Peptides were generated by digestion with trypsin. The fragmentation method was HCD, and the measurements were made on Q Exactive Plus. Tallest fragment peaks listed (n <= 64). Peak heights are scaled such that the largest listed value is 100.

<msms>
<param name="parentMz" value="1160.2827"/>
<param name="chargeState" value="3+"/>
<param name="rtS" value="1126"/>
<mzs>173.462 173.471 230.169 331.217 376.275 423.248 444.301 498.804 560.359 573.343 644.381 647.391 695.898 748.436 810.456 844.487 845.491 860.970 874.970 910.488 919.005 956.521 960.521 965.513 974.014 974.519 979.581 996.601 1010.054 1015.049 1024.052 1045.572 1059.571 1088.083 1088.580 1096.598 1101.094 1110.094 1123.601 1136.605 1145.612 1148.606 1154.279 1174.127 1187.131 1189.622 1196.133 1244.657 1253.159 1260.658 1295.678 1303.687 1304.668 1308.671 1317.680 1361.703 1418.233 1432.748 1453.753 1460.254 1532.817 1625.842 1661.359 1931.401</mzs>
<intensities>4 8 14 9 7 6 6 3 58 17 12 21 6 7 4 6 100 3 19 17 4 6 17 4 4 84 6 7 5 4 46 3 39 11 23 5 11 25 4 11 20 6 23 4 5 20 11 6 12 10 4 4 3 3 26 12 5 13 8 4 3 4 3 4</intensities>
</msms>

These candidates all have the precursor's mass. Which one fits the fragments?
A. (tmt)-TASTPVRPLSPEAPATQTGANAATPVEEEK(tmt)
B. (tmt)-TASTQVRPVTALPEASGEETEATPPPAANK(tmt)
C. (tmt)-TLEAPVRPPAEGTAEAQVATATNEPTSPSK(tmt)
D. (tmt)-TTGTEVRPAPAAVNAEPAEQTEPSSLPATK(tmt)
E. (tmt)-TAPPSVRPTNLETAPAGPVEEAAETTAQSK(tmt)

Result: C, (tmt)-TLEAPVRPPAEGTAEAQVATATNEPTSPSK(tmt). The counts of b and y ions that match are 3 for A, 2 for B, 31 for C, 4 for D and 2 for E.

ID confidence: 99%
Annotation:
230.169: tag ion
331.217: b1
376.275: y1
423.248: y6^2
444.301: b2
498.804: b7^2
560.359: y3
573.343: b3
644.381: b4
647.391: y4
695.898: b11^2
748.436: y5
810.456: b14^2
845.491: y6
874.970: b15^2
910.488: b16^2
956.521: y7-18
965.513: b17-18^2
979.581: b7-17
996.601: b7
1015.049: b18-18^2
1024.052: b18^2
1059.571: b19^2
1088.580: y8
1101.094: b20-18^2
1110.094: b20^2
1136.605: b21-18^2
1145.612: b21^2
1154.279: precursor-18^3
1187.131: b22-18^2
1189.622: y9
1196.133: b22^2
1253.159: b23^2
1260.658: y10
1308.671: b24-18^2
1317.680: b24^2
1361.703: y11
1418.233: y26^2
1432.748: y12
1453.753: y27^2
1460.254: b27^2